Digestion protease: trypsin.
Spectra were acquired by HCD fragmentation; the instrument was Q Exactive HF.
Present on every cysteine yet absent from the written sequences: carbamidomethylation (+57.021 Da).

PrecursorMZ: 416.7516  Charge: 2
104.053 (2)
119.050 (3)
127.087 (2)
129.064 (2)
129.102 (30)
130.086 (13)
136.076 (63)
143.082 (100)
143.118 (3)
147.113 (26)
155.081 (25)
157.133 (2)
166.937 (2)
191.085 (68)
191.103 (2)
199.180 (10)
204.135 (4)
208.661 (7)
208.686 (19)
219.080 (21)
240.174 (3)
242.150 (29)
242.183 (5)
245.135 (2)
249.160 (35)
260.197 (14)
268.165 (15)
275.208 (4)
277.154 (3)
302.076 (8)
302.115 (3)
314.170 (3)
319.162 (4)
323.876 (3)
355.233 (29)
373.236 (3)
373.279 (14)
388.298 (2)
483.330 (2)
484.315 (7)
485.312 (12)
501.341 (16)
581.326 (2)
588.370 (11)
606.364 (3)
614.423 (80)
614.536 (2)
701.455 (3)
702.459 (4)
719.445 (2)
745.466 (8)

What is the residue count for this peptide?
The peptide is 7 residues long.

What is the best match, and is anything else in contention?
SMLQLLK - 99%

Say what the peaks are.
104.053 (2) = imm(M)
119.050 (3) = none
127.087 (2) = none
129.064 (2) = none
129.102 (30) = y1-H2O+
130.086 (13) = y1-NH3+
136.076 (63) = none
143.082 (100) = none
143.118 (3) = none
147.113 (26) = y1+
155.081 (25) = none
157.133 (2) = none
166.937 (2) = none
191.085 (68) = a2+
191.103 (2) = none
199.180 (10) = none
204.135 (4) = none
208.661 (7) = none
208.686 (19) = none
219.080 (21) = b2+
240.174 (3) = none
242.150 (29) = none
242.183 (5) = none
245.135 (2) = none
249.160 (35) = none
260.197 (14) = y2+
268.165 (15) = none
275.208 (4) = none
277.154 (3) = none
302.076 (8) = none
302.115 (3) = none
314.170 (3) = none
319.162 (4) = none
323.876 (3) = none
355.233 (29) = internal-LQL
373.236 (3) = y6++
373.279 (14) = y3+
388.298 (2) = none
483.330 (2) = y4-H2O+
484.315 (7) = y4-NH3+
485.312 (12) = none
501.341 (16) = y4+
581.326 (2) = none
588.370 (11) = none
606.364 (3) = none
614.423 (80) = y5+
614.536 (2) = none
701.455 (3) = none
702.459 (4) = none
719.445 (2) = none
745.466 (8) = y6+

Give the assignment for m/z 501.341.
The peak at m/z 501.341 is the ion y4+, which here means the last 4 residues (QLLK), charge 1+.

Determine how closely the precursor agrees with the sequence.
The calculated m/z equals 416.7517; accordingly, the error equals -0.2 ppm.